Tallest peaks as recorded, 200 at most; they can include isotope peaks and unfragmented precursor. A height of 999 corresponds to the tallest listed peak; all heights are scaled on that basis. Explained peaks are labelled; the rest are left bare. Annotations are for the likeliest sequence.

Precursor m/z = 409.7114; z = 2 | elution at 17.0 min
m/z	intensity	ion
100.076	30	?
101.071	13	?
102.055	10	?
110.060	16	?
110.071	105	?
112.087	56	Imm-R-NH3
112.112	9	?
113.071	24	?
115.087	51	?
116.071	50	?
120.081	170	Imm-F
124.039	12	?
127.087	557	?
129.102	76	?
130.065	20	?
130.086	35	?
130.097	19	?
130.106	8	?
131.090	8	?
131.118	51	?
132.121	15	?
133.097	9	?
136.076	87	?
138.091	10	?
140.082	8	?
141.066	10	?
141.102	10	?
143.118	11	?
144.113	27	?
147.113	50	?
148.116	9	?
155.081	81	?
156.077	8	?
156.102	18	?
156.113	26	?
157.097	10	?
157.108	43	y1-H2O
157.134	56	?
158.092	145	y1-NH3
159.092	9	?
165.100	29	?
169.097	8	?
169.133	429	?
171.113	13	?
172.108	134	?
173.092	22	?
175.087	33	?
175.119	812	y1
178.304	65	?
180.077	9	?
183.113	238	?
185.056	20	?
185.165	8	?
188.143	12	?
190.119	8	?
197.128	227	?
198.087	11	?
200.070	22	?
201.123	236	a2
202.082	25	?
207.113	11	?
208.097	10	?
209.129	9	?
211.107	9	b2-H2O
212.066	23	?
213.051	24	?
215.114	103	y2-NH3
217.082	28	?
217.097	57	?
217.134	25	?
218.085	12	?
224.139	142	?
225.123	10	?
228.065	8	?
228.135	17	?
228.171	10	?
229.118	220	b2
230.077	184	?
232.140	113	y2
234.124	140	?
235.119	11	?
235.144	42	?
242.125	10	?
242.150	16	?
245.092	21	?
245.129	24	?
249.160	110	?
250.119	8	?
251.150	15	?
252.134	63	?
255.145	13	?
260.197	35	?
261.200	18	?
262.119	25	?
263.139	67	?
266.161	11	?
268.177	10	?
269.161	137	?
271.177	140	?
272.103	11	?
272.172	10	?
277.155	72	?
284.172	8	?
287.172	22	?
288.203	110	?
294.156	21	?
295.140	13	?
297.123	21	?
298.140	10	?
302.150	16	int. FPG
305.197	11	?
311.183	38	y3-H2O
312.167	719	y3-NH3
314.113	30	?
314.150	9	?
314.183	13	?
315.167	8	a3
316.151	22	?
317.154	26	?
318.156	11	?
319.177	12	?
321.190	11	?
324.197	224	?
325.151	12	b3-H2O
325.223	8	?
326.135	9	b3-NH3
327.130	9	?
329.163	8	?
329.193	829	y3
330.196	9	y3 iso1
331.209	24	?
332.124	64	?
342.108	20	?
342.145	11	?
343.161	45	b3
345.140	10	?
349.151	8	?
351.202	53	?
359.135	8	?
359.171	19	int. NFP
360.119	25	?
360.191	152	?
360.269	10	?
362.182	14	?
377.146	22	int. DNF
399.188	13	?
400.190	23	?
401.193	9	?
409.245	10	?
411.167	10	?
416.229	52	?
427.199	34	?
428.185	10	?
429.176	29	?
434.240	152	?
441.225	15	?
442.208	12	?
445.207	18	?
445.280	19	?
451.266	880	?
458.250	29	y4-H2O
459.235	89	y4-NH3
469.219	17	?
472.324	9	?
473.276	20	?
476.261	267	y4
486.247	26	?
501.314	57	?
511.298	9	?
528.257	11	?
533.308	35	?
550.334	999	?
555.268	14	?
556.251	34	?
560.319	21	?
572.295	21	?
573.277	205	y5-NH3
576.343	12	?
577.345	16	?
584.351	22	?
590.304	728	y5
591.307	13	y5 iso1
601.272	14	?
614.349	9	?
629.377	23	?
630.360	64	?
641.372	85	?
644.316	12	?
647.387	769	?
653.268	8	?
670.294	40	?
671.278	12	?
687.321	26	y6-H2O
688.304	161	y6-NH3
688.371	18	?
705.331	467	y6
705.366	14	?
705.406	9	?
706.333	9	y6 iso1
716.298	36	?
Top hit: LDNFPGR
Reliability: very high
Modifications: none; Precursor error: -0.0 ppm; Matched intensity: 38%; Backbone bonds with an ion: 6 of 6; Precursor neutral mass: 817.408 Da; Order taken from the database: none

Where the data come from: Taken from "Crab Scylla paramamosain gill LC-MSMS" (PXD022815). organism=Scylla paramamosain. Peptides were produced with trypsin as the protease. These are HCD spectra acquired on Orbitrap Fusion Lumos.